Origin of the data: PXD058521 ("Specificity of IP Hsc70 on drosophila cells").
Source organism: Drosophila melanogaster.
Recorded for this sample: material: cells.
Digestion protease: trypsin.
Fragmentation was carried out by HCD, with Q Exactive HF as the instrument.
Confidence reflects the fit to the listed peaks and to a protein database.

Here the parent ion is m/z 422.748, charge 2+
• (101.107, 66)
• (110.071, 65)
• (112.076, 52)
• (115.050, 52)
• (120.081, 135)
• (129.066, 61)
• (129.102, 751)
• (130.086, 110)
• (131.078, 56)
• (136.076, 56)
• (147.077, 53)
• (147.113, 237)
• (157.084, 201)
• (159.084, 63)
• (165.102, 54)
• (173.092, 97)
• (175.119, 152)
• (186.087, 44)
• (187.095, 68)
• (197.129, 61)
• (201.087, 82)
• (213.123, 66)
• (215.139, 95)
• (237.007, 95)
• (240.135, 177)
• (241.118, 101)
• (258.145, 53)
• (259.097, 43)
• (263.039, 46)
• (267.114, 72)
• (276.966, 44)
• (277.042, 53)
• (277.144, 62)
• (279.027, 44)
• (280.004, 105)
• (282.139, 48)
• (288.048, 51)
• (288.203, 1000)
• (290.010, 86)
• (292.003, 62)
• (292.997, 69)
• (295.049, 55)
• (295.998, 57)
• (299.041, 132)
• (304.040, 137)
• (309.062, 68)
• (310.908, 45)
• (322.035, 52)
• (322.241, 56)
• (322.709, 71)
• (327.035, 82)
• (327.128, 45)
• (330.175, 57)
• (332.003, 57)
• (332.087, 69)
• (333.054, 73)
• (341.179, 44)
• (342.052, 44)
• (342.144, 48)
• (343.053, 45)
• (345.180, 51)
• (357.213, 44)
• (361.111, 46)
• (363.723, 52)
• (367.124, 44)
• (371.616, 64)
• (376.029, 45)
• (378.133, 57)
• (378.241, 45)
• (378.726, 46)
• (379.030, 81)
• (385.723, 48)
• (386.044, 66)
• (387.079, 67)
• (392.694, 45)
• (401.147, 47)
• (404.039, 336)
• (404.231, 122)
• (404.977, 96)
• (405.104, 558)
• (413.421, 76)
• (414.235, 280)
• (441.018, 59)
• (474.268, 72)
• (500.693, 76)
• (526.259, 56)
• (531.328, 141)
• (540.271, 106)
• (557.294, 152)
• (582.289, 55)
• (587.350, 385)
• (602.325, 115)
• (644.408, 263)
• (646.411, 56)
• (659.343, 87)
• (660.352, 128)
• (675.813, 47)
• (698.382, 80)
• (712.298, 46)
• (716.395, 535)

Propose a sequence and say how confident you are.
KEIADLR
Est. probability: 95%

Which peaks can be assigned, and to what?
101.11 a1 | 175.12 y1 | 213.12 b4-NH3^2+ | 240.14 b2-H2O | 241.12 b2-NH3 | 258.15 b2 | 288.20 y2 | 414.24 precursor-NH3^2+ | 474.27 y4 | 540.27 b5-NH3 | 557.29 b5 | 587.35 y5 | 698.38 y6-H2O | 716.40 y6

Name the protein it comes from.
Heat shock 70 kDa protein cognate 5 (Hsc70-5, P29845), residues 613 to 619.

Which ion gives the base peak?
Peak at m/z 288.203, assigned y2: the last 2 residues (LR), charge 1+.

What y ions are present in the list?
y1, y2, y4, y5 and y6.

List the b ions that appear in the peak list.
b2 and b5.